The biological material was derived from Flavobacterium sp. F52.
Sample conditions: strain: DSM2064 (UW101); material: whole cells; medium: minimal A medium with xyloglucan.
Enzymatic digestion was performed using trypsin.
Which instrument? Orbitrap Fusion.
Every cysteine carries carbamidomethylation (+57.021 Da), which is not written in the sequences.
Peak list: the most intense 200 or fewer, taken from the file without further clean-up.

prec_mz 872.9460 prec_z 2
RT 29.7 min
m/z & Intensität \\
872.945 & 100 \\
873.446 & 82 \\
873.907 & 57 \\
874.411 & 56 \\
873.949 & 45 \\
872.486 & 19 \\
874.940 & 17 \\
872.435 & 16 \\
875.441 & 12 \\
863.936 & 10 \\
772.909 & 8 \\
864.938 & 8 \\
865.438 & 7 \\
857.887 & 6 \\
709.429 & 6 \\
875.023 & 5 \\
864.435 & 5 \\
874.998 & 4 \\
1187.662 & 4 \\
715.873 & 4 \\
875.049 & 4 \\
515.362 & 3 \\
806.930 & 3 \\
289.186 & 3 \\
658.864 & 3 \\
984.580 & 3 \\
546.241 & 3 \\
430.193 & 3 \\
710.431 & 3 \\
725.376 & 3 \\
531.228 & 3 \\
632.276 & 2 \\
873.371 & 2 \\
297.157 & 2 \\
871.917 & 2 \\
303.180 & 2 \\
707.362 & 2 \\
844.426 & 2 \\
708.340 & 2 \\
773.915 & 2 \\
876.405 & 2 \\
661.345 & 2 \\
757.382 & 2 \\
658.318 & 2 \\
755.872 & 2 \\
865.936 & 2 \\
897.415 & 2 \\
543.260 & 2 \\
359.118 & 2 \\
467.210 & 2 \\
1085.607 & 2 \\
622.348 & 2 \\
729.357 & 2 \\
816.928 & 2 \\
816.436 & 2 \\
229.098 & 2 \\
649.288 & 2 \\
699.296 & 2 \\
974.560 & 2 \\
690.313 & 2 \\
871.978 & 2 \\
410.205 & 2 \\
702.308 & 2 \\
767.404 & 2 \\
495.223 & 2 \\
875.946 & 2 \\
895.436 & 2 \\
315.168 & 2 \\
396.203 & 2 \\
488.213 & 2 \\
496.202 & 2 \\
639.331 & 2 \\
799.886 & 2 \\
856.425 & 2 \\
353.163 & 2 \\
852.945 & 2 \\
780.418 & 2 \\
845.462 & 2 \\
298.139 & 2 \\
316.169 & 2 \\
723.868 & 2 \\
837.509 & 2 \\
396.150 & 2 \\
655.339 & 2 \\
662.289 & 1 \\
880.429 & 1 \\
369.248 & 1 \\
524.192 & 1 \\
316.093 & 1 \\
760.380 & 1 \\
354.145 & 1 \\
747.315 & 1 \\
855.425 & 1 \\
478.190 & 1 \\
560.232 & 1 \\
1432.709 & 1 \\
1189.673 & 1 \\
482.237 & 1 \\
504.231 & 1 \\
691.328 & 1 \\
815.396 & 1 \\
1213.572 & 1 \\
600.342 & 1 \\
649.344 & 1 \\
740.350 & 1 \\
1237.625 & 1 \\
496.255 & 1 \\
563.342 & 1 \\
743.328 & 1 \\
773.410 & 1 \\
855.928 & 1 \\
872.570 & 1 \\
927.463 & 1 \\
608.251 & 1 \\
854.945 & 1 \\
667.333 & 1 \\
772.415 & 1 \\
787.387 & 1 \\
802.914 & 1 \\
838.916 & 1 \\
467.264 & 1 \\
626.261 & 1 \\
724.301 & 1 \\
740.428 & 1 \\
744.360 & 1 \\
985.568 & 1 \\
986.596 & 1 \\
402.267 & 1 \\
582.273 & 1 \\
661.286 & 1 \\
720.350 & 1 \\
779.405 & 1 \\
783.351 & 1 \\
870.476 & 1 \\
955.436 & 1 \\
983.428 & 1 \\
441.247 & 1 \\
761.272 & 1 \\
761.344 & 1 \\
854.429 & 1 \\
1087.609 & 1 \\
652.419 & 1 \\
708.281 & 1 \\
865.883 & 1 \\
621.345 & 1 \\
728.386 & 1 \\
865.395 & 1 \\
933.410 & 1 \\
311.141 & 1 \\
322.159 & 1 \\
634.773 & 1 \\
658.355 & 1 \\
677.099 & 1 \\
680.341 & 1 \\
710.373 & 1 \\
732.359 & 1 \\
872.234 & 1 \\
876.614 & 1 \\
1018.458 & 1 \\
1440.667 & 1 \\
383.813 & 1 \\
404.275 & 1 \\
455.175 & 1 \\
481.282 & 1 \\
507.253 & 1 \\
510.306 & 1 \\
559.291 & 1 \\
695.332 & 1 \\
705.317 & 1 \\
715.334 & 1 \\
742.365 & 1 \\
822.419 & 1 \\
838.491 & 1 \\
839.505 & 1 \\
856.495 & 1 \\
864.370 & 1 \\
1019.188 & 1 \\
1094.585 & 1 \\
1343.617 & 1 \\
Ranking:
* NSLDETTFQGHLLAAK [firm, 99%]
Formula: C76H121N21O26
Mass error: -1.0 ppm
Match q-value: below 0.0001
Neutral mass: 1743.877 Da
Identified fragments: 289.186: y3, 297.157: b3-18, 298.139: b3-17, 315.168: b3, 402.267: y4, 430.193: b4, 515.362: y5, 649.344: y12-18^2+, 652.419: y6, 658.355: y12^2+, 707.362: y13-17^2+, 709.429: y7, 710.431: y7 M+1, 715.873: y13^2+, 720.350: b13-17^2+, 743.328: b7-18, 755.872: b14-17^2+, 761.344: b7, 772.415: y14^2+, 799.886: b15^2+, 806.930: y15-18^2+, 837.509: y8, 863.936: parent-18^2+, 864.435: parent-18^2+ M+1, 864.938: parent-18^2+ M+2, 865.438: parent-18^2+ M+3, 984.580: y9, 1018.458: b9-18, 1085.607: y10, 1343.617: b12